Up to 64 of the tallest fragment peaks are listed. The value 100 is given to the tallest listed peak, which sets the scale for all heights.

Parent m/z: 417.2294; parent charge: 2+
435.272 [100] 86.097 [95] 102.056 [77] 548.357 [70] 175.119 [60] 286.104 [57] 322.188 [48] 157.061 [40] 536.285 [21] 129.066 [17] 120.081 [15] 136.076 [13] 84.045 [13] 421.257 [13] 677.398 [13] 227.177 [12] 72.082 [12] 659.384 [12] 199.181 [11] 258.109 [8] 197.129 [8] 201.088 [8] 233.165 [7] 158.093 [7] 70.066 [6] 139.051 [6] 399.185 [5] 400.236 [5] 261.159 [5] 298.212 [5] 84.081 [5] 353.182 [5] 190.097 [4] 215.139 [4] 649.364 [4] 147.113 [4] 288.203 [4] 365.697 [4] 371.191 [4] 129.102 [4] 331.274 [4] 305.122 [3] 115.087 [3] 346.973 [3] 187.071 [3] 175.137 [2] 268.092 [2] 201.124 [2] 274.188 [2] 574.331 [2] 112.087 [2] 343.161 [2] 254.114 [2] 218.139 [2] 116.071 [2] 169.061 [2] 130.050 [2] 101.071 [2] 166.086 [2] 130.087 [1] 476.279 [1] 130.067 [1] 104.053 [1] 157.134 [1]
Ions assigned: y3+ at 435.272, imm. L/I at 86.097, imm. E at 102.056, y4+ at 548.357, y1+ at 175.119, b3+ at 286.104, y2+ at 322.188, b2+ at 157.061, a2+ at 129.066, imm. F at 120.081, imm. E-H2O at 84.045, y5+ at 677.398, internal-II at 227.177, y5-H2O+ at 659.384, internal-II-CO at 199.181, a3+ at 258.109, internal-AE at 201.088, internal-IF-CO at 233.165, y1-NH3+ at 158.093, b2-H2O+ at 139.051, b4+ at 399.185, internal-IF at 261.159, a4+ at 371.191, b3-H2O+ at 268.092, imm. R-NH3 at 112.087
Proposed sequence: [Formyl]-GAEIIFR
P(correct): 85%
Not ruled out: none close
Modified residues: formylation on the N-terminus
Chemical formula: C38H60N10O11
Intensity explained: 81%
Backbone bonds with an ion: 5 of 6
Protein: Protein YOP1 (SMACR_06633, A0A8S8ZLR5)
Precursor neutral mass: 832.444 Da
Residues whose order the peaks leave open: G1-A2

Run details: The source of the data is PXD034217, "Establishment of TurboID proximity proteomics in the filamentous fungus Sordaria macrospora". Species: Sordaria macrospora. The protease here was trypsin. Run on Q Exactive HF. Fragments with a clear isotope pattern were recalculated as singly charged ions.